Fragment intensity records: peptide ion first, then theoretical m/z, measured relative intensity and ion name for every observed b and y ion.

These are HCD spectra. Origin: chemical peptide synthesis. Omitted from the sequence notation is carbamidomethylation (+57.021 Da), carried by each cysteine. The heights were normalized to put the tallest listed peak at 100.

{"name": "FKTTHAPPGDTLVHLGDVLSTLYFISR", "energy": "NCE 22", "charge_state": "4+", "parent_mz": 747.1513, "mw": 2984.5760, "mz": [175.119,261.655,262.151,276.171,343.187,343.685,375.235,392.211,399.729,450.253,493.769,501.597,522.303,539.291,550.311,596.641,615.325,629.664,633.828,667.358,683.362,685.367,686.362,696.369,730.051,767.414,767.746,783.415,798.451,822.101,894.457,899.499,904.145,937.829,943.992,986.531,1000.534,1044.050,1053.565,1094.573,1099.615,1102.092,1151.115,1232.647], "I": [4.2,2.4,10.1,2.1,13.3,7.2,16.9,2.7,6.2,6.4,4.9,1.3,47.0,1.6,1.7,5.8,2.3,16.2,2.9,21.0,2.1,100.0,46.4,15.8,5.3,12.5,29.4,1.5,18.7,12.2,2.6,9.4,3.6,1.6,22.8,16.3,17.8,7.6,1.7,16.2,1.9,1.8,13.7,2.6], "assignment": ["y1","y4^2","y2","b2","y5^2","b6^2","y3","b7^2","y6^2","y7^2","y8^2","b14^3","y4","b15^3","y9^2","b17^3","b5","b18^3","b12^2","b19^3","b13^2","y5","b6","b20^3","b21^3","y21^3","b22^3","b7","y6","b23^3","b17^2","y7","y25^3","b26^3","b18^2","y8","b19^2","b20^2","y19^2","b21^2","y9","y20^2","b22^2","b23^2"]}

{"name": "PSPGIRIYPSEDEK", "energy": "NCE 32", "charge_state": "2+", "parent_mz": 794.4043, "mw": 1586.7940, "mz": [147.113,185.092,276.155,391.182,520.225,607.257,608.352,656.830,702.362,704.310,721.352,745.878,867.373,884.499,1068.584,1136.558,1197.626,1306.664,1312.653,1403.717,1441.696,1490.749], "I": [39.8,21.8,52.8,24.4,5.2,6.4,9.4,8.9,100.0,28.3,4.8,25.3,8.1,31.8,6.3,4.4,18.7,4.9,63.5,28.0,18.5,8.0], "assignment": ["y1","b2","y2","y3","y4","y5","b6","b12^2","y12^2","y6","b13^2","y13^2","y7","b8","b10","y9","b11","y11","b12","y12","b13","y13"]}

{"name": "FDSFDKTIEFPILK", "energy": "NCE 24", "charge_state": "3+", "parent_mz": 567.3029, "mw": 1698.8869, "mz": [147.113,187.144,235.670,260.197,263.103,309.205,350.135,373.281,373.726,421.190,430.268,470.334,477.732,480.792,497.203,542.253,544.839,602.353,612.230,615.787,617.402,664.314,675.887,719.403,740.325,746.445,776.917,841.373,859.529,954.457,960.576,1083.499,1088.671,1203.698,1230.568], "I": [2.6,1.0,2.6,3.4,31.7,1.4,5.1,0.9,0.7,1.1,1.3,11.1,1.1,0.3,0.2,1.7,3.2,7.2,1.2,0.8,11.9,1.0,12.4,100.0,1.7,20.4,47.1,5.7,4.2,1.5,4.1,2.8,0.6,0.2,0.6], "assignment": ["y1","y3^2","y4^2","y2","b2","y5^2","b3","y3","y6^2","b7^2","y7^2","y4","b8^2","y8^2","b4","b9^2","y9^2","y10^2","b5","b10^2","y5","b11^2","y11^2","y12^2","b6","y6","y13^2","b7","y7","b8","y8","b9","y9","y10","b10"]}

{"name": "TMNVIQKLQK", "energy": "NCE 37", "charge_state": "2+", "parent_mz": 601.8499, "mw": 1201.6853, "mz": [147.113,233.095,275.171,347.138,379.250,388.255,446.207,485.806,516.350,644.409,757.493,856.561,928.528,970.604], "I": [56.2,85.1,25.2,90.4,10.6,32.5,26.2,12.8,48.2,45.1,100.0,26.2,22.6,56.6], "assignment": ["y1","b2","y2","b3","y6^2","y3","b4","y8^2","y4","y5","y6","y7","b8","y8"]}

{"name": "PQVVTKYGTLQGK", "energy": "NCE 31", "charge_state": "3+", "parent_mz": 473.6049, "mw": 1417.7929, "mz": [147.113,204.134,226.119,325.187,327.203,332.193,383.708,408.734,424.255,437.245,445.277,447.756,498.280,525.303,544.311,546.325,547.814,597.348,603.346,661.377,766.409,894.504,995.552,1094.620], "I": [53.9,35.4,100.0,45.3,6.4,18.7,12.2,5.6,23.6,9.2,13.5,20.7,30.6,16.0,4.7,21.6,25.3,52.8,99.8,43.4,88.7,14.2,24.1,9.2], "assignment": ["y1","y2","b2","b3","b6^2","y3","y7^2","b7^2","b4","b8^2","y4","y8^2","y9^2","b5","b10^2","y5","y10^2","y11^2","y6","y12^2","y7","y8","y9","y10"]}

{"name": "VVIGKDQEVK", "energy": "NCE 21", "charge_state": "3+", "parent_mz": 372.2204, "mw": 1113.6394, "mz": [147.113,199.144,246.181,312.228,373.706,402.217,458.759,503.282,508.293,618.309,746.404,803.426], "I": [3.9,14.5,6.1,0.6,3.7,18.6,100.0,1.4,23.9,4.0,2.0,10.6], "assignment": ["y1","b2","y2","b3","y6^2","y7^2","y8^2","y4","y9^2","y5","y6","y7"]}

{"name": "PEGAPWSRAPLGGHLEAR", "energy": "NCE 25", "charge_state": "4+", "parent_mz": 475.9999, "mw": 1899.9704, "mz": [175.119,227.103,244.645,246.156,284.124,313.174,341.685,355.161,370.196,375.199,441.217,471.906,475.264,488.283,509.600,510.783,516.279,525.262,539.958,552.615,558.966,576.294,581.804,601.980,610.315,625.342,632.349,638.825,682.363,707.355,725.389,739.385,773.916,809.434,837.945,852.469], "I": [2.0,23.1,1.3,11.1,2.9,9.2,3.4,6.8,3.1,13.4,1.1,23.0,4.8,26.1,5.4,1.9,100.0,1.3,8.0,6.5,88.2,1.4,2.3,51.3,1.4,3.2,6.8,8.5,1.5,3.1,6.8,3.9,17.9,1.3,1.5,1.4], "assignment": ["y1","b2","y4^2","y2","b3","y5^2","y6^2","b4","y7^2","y3","b8^2","b14^3","y9^2","y4","b15^3","y10^2","y14^3","b10^2","y15^3","b16^3","y16^3","b17^3","b11^2","y17^3","b12^2","y5","y12^2","b13^2","y6","b14^2","y13^2","y7","y14^2","y15^2","y16^2","y8"]}

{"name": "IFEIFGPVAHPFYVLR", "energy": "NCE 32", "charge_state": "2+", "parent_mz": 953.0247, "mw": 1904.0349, "mz": [175.119,261.160,390.202,599.840,628.351,794.456,931.515,1198.673,1255.695,1402.763], "I": [20.6,45.8,100.0,32.5,40.6,57.6,21.2,46.0,92.6,67.2], "assignment": ["y1","b2","b3","y10^2","y11^2","y6","y7","y10","y11","y12"]}

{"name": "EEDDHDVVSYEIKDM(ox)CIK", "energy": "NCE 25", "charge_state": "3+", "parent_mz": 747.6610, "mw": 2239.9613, "mz": [147.113,259.092,260.197,405.696,420.228,462.238,489.146,513.704,526.759,567.263,608.291,626.205,651.807,659.757,682.290,701.341,741.232,750.875,808.389,810.385,837.860,840.301,876.918,923.469,934.432,939.369,991.393,991.945,1026.401,1052.511,1189.464,1302.607,1318.507,1431.591], "I": [45.6,25.4,7.0,39.3,9.9,100.0,9.7,7.9,18.1,42.5,31.1,22.2,37.3,20.6,82.8,26.5,18.6,18.9,54.1,82.8,28.4,33.4,38.3,40.6,21.9,38.8,13.9,47.6,16.4,13.6,10.5,11.4,37.5,17.6], "assignment": ["y1","b2","y2","y6^2","y3","y7^2","b4","b9^2","y8^2","y4","y9^2","b5","y10^2","b11^2","y5","y11^2","b6","y12^2","y13^2","y6","b14^2","b7","y14^2","y7","y15^2","b8","b16^2","y16^2","b9","y8","b10","y10","b11","b12"]}

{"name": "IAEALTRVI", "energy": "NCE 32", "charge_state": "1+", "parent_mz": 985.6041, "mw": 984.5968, "mz": [185.128,314.171,385.208,498.292,672.440,755.441,854.509,872.520], "I": [18.6,32.4,64.5,19.0,93.5,45.1,20.1,100.0], "assignment": ["b2","b3","b4","b5","y6","b7","b8","y8"]}

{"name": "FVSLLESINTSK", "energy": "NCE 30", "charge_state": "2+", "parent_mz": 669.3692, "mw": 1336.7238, "mz": [147.113,234.145,247.144,334.176,335.193,446.243,447.260,449.235,546.301,562.320,595.835,649.352,778.394,891.478,1004.562,1091.594], "I": [25.3,8.0,73.9,38.5,11.8,6.6,12.5,16.9,3.2,14.3,10.5,40.8,63.3,62.3,17.0,100.0], "assignment": ["y1","y2","b2","b3","y3","y8^2","b4","y4","y10^2","y5","y11^2","y6","y7","y8","y9","y10"]}

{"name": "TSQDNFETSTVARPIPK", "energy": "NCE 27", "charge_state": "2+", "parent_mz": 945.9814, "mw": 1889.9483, "mz": [244.166,454.302,610.404,681.441,730.399,787.912,851.942,968.589,1069.636,1198.679,1345.747,1437.661,1459.790,1574.817,1647.797], "I": [100.0,30.6,22.3,41.4,39.9,20.9,45.8,44.7,62.6,71.0,28.2,18.7,30.0,20.7,61.4], "assignment": ["y2","y4","y5","y6","y13^2","y14^2","y15^2","y9","y10","y11","y12","b13","y13","y14","b15"]}

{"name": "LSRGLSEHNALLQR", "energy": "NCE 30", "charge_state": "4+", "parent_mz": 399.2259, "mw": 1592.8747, "mz": [175.119,201.123,208.634,265.176,294.159,303.178,332.174,355.853,357.224,414.246,416.262,426.246,440.735,465.260,494.271,497.757,527.330,529.346,533.275,534.283,589.817,590.825,600.383,614.362,619.336,714.426,743.405,851.485,880.464], "I": [27.7,1.8,3.0,0.5,0.7,54.4,11.0,2.8,1.8,8.5,93.2,17.7,42.5,1.9,61.9,100.0,3.2,42.7,68.6,16.0,4.8,0.8,42.6,2.8,2.6,45.5,20.2,3.6,2.6], "assignment": ["y1","b2","y3^2","y4^2","b8^3","y2","b9^3","b10^3","b3","b4","y3","y7^2","b8^2","y12^3","y13^3","b9^2","b5","y4","b10^2","y9^2","b11^2","y10^2","y5","b6","y11^2","y6","b7","y7","b8"]}

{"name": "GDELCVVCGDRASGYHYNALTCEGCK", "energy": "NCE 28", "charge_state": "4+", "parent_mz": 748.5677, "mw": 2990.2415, "mz": [147.113,173.056,302.098,307.143,364.165,415.182,493.208,575.213,629.614,653.238,667.956,674.281,676.790,686.963,740.307,754.286,773.330,806.353,820.346,830.348,859.696,865.867,867.370,897.391,933.380,938.407,940.405,943.917,1029.941,1052.450,1109.957,1159.491,1209.025,1215.513], "I": [2.4,28.8,47.9,1.6,6.5,10.5,2.1,3.5,1.2,2.8,0.5,3.0,5.0,6.4,24.0,7.8,44.4,46.3,4.3,1.1,100.0,1.2,6.7,29.0,0.7,5.0,7.1,1.5,1.4,8.5,2.2,3.0,0.9,5.5], "assignment": ["y1","b2","b3","y2","y3","b4","y4","b5","y16^3","y5","y17^3","b6","y11^2","y18^3","y19^3","y6","y20^3","y21^3","b15^2","y14^2","y22^3","y15^2","y7","y23^3","b8","y8","y24^3","y16^2","y18^2","y9","y19^2","y20^2","y21^2","y10"]}